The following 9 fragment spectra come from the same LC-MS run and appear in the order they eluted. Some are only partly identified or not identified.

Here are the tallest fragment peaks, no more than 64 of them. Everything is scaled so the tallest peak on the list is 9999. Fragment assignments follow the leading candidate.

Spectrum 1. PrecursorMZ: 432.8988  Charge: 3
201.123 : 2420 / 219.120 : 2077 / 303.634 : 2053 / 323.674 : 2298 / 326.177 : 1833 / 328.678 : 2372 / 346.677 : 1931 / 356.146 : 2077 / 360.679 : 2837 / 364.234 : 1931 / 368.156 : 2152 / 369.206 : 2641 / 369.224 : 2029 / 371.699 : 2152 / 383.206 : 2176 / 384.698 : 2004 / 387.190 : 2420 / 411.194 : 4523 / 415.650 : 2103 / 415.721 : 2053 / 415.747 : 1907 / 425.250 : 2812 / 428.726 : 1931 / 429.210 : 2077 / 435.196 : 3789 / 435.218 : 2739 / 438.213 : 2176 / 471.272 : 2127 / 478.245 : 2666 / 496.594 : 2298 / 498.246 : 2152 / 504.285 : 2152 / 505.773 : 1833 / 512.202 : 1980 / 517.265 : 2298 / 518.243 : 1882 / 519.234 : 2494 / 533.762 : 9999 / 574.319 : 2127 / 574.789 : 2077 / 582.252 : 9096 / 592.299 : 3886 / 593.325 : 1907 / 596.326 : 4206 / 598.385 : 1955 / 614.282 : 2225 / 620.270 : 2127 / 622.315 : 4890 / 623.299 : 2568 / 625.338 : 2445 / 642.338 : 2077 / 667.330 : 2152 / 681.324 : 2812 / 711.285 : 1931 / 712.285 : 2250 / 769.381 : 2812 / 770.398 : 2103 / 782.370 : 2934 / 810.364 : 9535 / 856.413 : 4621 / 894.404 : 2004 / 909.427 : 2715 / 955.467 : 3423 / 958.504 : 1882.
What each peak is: no assignments
Assignment: not identified
Neutral mass: 1295.675 Da

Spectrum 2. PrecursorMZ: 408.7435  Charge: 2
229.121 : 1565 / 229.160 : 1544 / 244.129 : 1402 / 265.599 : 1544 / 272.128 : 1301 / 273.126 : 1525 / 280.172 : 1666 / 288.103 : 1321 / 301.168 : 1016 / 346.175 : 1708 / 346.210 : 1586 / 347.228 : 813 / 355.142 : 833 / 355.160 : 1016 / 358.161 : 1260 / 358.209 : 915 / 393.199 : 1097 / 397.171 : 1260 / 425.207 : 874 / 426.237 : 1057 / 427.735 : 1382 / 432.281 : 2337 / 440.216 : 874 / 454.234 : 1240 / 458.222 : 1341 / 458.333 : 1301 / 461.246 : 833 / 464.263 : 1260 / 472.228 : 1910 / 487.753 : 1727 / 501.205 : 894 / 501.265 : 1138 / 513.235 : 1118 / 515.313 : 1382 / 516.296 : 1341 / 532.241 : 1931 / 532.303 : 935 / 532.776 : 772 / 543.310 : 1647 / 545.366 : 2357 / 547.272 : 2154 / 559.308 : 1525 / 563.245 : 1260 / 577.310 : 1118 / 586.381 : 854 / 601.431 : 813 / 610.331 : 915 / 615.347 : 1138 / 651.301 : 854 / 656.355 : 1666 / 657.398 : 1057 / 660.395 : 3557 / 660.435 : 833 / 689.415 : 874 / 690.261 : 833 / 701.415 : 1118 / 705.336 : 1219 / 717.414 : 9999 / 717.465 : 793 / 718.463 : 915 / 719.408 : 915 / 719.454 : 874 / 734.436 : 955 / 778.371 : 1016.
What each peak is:
a3+ 244.129
b3+ 272.128
y4+ 432.281
b5-H2O+ 454.234
y5+ 545.366
y6+ 660.395
y7+ 717.414
Assignment: VGDISVVK, probability 65%; alternatively anything else, probability 35%
Neutral mass: 815.472 Da

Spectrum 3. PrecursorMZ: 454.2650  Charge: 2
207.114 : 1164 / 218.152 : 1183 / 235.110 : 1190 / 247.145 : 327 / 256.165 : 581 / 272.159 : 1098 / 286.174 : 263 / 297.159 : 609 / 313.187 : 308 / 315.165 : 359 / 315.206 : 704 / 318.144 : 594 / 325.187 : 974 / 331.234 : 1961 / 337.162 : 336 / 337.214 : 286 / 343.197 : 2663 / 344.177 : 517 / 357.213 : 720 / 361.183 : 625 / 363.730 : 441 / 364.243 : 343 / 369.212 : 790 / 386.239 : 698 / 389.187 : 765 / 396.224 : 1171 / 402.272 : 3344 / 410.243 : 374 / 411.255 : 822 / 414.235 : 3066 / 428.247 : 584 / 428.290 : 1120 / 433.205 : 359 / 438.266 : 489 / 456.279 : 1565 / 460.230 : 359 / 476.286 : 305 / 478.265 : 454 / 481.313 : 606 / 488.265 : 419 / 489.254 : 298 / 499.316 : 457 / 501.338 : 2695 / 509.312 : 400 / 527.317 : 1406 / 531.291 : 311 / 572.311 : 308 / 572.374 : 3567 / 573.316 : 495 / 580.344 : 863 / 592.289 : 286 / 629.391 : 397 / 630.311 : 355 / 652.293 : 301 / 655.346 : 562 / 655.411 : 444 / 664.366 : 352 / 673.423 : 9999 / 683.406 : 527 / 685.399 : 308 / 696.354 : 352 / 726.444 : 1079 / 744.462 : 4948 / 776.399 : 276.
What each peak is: no assignments
Assignment: no reliable match
Neutral mass: 906.515 Da

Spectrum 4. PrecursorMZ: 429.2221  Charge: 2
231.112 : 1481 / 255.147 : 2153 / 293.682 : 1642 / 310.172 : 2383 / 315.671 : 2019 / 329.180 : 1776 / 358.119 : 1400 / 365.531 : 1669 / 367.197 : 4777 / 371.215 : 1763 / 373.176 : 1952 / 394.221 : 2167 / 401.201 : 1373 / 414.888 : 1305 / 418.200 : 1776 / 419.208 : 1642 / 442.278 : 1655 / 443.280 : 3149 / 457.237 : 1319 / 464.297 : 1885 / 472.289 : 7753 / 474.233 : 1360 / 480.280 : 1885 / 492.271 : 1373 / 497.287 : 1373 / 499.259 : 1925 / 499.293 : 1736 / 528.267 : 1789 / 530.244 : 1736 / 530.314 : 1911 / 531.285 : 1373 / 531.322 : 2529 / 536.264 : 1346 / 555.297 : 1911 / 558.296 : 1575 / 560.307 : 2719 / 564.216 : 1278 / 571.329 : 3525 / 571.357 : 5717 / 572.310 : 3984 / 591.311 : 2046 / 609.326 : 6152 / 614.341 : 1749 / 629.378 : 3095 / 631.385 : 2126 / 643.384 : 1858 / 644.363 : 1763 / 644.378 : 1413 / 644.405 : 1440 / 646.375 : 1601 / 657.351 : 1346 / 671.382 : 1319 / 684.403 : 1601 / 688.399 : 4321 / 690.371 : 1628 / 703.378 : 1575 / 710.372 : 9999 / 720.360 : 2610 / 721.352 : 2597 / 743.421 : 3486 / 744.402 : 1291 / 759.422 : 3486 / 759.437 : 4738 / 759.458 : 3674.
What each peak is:
b2-H2O+ 231.112
y2+ 310.172
y3+ 367.197
y4+ 480.280
y5-H2O+ 591.311
y5+ 609.326
y6+ 710.372
Assignment: FTELGYK, probability 90%
Mods: none
Neutral mass: 856.430 Da
Residues whose order the peaks leave open: Y6-K7

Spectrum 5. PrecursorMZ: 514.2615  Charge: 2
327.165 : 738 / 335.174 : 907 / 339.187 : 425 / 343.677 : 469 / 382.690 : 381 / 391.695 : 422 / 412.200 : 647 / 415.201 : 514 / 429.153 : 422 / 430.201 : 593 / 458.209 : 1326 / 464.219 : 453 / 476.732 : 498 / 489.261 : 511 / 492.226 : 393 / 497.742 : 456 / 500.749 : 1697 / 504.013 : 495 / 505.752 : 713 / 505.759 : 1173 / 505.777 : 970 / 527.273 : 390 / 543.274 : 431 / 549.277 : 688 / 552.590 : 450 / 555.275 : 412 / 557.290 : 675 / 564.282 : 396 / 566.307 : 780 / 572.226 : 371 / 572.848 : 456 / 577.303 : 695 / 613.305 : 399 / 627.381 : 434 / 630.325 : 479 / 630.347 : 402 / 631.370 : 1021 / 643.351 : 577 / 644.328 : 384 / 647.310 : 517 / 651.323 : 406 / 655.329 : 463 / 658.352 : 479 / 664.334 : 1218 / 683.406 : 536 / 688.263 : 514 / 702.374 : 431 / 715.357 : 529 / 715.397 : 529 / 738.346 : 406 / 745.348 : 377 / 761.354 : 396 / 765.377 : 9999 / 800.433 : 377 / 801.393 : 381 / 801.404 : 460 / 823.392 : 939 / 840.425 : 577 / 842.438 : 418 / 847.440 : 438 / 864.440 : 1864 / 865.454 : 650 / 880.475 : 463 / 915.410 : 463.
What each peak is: no assignments
Assignment: unassigned
Neutral mass: 1026.508 Da

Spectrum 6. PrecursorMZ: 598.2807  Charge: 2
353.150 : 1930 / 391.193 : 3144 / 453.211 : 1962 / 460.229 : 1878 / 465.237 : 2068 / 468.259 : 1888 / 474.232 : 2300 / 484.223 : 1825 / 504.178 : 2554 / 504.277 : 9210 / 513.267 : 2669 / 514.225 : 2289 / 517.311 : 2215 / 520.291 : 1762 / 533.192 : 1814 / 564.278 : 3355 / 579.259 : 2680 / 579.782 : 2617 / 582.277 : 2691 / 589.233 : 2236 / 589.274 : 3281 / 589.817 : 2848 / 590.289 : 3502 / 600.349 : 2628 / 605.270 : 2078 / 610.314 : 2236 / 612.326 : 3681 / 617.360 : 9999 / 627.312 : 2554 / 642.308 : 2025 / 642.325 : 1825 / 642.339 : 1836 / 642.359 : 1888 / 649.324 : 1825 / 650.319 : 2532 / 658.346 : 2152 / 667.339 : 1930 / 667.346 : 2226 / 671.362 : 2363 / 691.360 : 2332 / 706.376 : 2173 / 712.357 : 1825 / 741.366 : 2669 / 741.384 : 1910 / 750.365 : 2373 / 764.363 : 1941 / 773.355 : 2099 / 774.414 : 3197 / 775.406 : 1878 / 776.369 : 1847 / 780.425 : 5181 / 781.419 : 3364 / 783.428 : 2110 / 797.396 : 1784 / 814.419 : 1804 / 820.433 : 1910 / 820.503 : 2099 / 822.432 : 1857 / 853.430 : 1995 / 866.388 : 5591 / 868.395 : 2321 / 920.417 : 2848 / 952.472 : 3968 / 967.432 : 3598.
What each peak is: no assignments
Assignment: none found
Neutral mass: 1194.547 Da

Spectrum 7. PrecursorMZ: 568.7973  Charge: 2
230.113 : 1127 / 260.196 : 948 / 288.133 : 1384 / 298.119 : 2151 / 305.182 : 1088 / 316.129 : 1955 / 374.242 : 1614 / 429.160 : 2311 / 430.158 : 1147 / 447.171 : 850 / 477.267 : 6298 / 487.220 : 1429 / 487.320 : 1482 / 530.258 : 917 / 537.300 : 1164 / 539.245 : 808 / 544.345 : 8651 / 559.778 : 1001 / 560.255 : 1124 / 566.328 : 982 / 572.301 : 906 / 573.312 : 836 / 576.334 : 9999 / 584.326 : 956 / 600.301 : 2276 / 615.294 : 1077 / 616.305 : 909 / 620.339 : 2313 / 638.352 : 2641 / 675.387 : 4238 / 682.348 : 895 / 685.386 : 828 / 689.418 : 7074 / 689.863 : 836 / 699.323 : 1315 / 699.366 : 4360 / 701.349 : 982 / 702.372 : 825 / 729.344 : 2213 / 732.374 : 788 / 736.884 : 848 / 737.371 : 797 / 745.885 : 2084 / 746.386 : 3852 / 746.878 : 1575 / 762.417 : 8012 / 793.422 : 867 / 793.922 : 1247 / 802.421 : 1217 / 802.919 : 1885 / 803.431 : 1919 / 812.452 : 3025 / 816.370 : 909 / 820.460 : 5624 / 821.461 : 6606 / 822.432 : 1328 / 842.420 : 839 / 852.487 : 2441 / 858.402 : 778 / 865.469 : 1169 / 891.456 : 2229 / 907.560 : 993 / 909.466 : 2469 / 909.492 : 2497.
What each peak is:
TAG internal 230.113
a2+ 288.133
b2-H2O+ 298.119
y3+ 305.182
b2+ 316.129
b3-H2O+ 429.160
b3+ 447.171
y5+ 477.267
prec-NH3++ 559.778
b4+ 560.255
y6+ 576.334
y7+ 689.418
y8-NH3+ 803.431
y8+ 820.460
y8+ M+1 821.461
Assignment: EWMLVTAGTK at M+1, probability 85%; alternatively anything else, probability 15%
Mods: none
Neutral mass: 1135.580 Da (M+1 peak)
Residues whose order the peaks leave open: E1-W2, T6-A7, G8-K10

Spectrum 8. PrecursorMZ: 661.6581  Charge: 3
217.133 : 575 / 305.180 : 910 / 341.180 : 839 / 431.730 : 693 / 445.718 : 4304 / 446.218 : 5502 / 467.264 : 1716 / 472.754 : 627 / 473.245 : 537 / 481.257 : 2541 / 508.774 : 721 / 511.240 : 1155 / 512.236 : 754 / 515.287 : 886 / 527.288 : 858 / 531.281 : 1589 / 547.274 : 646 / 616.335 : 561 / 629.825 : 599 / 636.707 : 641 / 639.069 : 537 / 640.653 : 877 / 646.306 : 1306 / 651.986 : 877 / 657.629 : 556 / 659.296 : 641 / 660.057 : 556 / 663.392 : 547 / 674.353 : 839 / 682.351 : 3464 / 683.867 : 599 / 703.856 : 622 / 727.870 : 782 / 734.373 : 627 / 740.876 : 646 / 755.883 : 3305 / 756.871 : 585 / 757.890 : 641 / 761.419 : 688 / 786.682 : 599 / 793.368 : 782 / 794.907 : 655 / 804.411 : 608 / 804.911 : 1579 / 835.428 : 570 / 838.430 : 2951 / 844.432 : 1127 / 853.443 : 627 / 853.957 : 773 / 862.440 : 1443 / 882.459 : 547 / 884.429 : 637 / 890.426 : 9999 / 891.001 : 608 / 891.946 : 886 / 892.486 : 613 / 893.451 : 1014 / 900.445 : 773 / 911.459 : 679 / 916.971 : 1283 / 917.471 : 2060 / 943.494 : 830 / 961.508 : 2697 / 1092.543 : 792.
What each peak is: no assignments
Assignment: unidentified
Neutral mass: 1981.952 Da

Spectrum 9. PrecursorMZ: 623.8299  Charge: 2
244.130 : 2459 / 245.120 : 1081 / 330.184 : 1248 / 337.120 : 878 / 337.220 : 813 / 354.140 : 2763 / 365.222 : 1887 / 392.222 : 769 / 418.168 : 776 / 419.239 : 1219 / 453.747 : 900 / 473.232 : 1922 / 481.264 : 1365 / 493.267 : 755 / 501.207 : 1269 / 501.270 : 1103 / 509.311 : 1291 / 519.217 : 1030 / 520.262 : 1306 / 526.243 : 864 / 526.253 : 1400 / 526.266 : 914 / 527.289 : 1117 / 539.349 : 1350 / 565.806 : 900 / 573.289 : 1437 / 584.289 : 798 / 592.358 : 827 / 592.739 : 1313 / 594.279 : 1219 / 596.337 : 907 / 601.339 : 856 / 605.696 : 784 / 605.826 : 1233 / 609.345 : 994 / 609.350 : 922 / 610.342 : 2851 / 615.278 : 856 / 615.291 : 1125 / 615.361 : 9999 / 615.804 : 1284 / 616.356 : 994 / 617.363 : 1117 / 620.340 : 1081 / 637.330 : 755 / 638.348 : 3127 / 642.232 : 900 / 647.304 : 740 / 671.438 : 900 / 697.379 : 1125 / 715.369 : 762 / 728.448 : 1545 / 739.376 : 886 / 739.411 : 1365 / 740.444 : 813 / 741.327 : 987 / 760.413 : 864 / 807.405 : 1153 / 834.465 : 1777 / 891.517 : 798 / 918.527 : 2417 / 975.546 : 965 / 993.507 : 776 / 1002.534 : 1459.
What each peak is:
b3-H2O+ 354.140
y3+ 419.239
b4-H2O+ 501.207
b4+ 519.217
b5-NH3+ 615.278
y5+ 615.361
y6+ 728.448
Assignment: EQNFIPVPFR, probability 65%; alternatively anything else, probability 35%
Neutral mass: 1245.645 Da

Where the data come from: Species: Phocaeicola dorei CL02T00C15. Proteolysis: trypsin. The data come from timsTOF Pro.